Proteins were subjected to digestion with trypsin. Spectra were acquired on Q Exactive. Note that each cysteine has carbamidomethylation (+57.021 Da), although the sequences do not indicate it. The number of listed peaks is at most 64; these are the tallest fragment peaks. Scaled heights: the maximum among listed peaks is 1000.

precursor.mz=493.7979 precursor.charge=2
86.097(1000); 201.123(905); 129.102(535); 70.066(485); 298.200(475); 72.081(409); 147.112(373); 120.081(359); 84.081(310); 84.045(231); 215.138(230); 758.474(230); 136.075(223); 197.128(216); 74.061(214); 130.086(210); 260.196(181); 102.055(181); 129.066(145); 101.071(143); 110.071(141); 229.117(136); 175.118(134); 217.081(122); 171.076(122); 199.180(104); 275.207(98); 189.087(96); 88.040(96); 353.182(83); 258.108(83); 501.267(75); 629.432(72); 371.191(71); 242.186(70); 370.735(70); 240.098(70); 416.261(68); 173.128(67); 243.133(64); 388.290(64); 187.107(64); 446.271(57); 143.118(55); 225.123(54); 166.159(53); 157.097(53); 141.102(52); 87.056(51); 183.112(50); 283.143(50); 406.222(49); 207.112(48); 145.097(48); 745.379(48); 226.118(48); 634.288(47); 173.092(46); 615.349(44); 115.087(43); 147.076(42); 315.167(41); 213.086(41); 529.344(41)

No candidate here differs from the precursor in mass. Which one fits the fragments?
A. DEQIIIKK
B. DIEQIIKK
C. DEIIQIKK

Which one? B, DIEQIIKK. Series b and y, matched ions: 3 for A, 6 for B and 4 for C.

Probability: 99%
Peaks accounted for:
ion	m/z
imm(E-H2O)	84.045
imm(K-NH3)	84.081
imm(L/I)	86.097
a1+	88.040
imm(Q)	101.071
imm(E)	102.055
y1-H2O+	129.102
y1-NH3+	130.086
y1+	147.112
a2+	201.123
b2+	229.117
y2+	275.207
internal-IEQ-H2O	353.182
y6-H2O++	370.735
internal-IEQ	371.191
y3+	388.290
y5+	629.432
y6+	758.474